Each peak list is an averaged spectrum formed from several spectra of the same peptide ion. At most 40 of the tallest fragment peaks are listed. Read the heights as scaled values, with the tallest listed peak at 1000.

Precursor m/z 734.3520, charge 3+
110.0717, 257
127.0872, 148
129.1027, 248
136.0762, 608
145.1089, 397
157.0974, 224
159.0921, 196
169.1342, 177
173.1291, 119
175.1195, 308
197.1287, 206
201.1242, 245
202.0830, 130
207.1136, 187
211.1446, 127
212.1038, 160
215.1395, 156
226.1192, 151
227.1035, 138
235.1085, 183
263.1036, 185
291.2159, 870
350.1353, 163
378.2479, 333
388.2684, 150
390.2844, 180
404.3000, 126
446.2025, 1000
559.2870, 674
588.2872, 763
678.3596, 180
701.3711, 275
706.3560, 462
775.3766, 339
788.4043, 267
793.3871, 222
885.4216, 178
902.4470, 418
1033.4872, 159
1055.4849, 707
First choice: [+144.1021]-EGDLFSFDLMNSLGNQNR (confidence 99%)
Share of listed intensity explained: 63%
Labelled peaks: 175.1195 y1+, 588.2872 y5+, 701.3711 y6+, 788.4043 y7+, 902.4470 y8+, 1033.4872 y9+, 446.2025 b3+, 559.2870 b4+, 706.3560 b5+, 793.3871 b6+, 1055.4849 b8+, 885.4216 y8-NH3+, 775.3766 b6-H2O+, 678.3596 a5+, 173.1291 int. SL-CO, 201.1242 int. SL, 202.0830 int. NS, 207.1136 int. FS-CO, 235.1085 int. FS, 263.1036 int. FD, 350.1353 int. SFD, 145.1089 whole tag

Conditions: In terms of species, the sample is from Plasmodium falciparum. Fragmentation | HCD.